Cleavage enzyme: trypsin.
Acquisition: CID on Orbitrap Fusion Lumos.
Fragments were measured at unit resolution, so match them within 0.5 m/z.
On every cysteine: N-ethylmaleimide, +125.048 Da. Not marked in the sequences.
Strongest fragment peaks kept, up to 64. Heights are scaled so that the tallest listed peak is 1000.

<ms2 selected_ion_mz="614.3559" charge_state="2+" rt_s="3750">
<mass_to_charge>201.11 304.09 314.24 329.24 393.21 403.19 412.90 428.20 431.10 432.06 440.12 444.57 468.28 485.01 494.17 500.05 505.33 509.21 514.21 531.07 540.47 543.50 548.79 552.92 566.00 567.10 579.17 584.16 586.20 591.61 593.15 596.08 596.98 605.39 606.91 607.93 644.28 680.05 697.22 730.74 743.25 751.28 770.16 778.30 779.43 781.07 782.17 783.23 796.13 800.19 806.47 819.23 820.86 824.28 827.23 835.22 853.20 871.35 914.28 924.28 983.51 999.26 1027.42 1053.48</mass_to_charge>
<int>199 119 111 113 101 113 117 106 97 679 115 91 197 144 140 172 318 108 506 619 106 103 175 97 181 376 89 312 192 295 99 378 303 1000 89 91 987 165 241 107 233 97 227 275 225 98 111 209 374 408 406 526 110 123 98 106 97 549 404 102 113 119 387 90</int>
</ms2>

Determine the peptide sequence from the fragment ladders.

The 2+ precursor ion, m/z 614.3559, has neutral mass 1226.697 Da.

The y series is read from the C-terminus and starts from water plus a proton (19.018):
y2 304.09: +285.07 = a gap (could be C(+125.05) + G, or E + R, or V + W, in either order)
y3 432.06: +127.97 = K/Q
y4 531.07: +99.01 = V
y5 644.28: +113.21 = L/I
y6 743.25: +98.97 = V
y7 800.19: +56.94 = G
y8 914.28: +114.09 = N
y9 1027.42: +113.14 = L/I
From the end of the y ladder to the whole peptide (MH+): 200.28 = a gap (could be A + E, or L/I + S, or T + V, in either order)

For the b series, read from the N-terminus and start from a proton (1.007):
b ion 428.20: +427.19 = an unread stretch
b ion 485.01: +56.81 = G
b ion 584.16: +99.15 = V
b ion 697.22: +113.06 = L/I
b ion 924.28: +227.06 = a gap (could be A + R, or K/Q + V, or L/I + N, in either order)
b ion 1053.48: +129.20 = E
Gap between the last b ion and the whole peptide (MH+, less water): 156.21 = R

Combined: (200.28 Da)LNGVLV(K/Q)ER. These steps give only the mass of each gap. Read L as L or I.

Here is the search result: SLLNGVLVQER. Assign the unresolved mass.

SL accounts for the 200.28 gap (calc. 200.116).
Total: 1226.698 Da calculated, 1226.697 Da from the precursor.

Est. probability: 99%
Assignments: 304.09 (y2) | 428.20 (b4) | 432.06 (y3) | 485.01 (b5) | 514.21 (y9(2+)) | 531.07 (y4) | 567.10 (b6-17) | 584.16 (b6) | 605.39 (precursor-18(2+)) | 644.28 (y5) | 697.22 (b7) | 743.25 (y6) | 778.30 (b8-18) | 783.23 (y7-17) | 800.19 (y7) | 914.28 (y8) | 924.28 (b9) | 1027.42 (y9) | 1053.48 (b10)